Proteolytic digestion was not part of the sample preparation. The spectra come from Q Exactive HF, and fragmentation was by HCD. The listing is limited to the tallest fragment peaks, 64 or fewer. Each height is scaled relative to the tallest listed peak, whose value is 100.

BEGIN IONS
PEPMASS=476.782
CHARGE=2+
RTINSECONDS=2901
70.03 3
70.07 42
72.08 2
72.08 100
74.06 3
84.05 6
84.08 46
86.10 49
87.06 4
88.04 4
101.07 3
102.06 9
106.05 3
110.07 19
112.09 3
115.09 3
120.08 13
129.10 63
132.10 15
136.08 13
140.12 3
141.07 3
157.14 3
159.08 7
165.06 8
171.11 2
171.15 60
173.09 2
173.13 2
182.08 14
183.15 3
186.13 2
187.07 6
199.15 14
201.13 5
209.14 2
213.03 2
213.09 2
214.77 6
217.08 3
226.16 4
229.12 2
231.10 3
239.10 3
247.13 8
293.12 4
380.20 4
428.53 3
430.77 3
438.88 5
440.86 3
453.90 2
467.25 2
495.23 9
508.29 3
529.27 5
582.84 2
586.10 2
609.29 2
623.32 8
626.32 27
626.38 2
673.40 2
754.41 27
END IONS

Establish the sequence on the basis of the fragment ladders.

The precursor has m/z 476.782 and charge 2+, which gives a neutral mass of 951.549 Da.

y-ion ladder, read starting at the C-terminus, from H2O plus a proton (19.018):
y1 132.10: +113.08 = L/I
y2 247.13: +115.03 = D
y 529.27: +282.14 = an unassigned stretch
y 626.32: +97.05 = P
y 754.41: +128.09 = K
Going from the last y ion to the whole peptide (MH+): 198.15 = a gap consistent with V + V

These singly charged ions give only part of the sequence: {198.15}KP{282.14}DL. Any L could be I.

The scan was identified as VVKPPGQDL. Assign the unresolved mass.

The gap of 198.15 is VV, calculated 198.137.
The gap of 282.14 is PGQ, calculated 282.133.
Peptide mass: 951.539 Da (calculated).

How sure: confident
Fragment assignments: a2 171.15, immonium L/I 86.10, immonium K-NH3 84.08, immonium P 70.07, y6 626.32, y7 754.41, y1 132.10, b2 199.15, int(PPGQD) 495.23, y2 247.13, immonium Q-NH3 84.05, y5 529.27, int(PPGQ) 380.20, immonium D 88.04, immonium Q 101.07, y6-NH3 609.29, y2-H2O 229.12, immonium V 72.08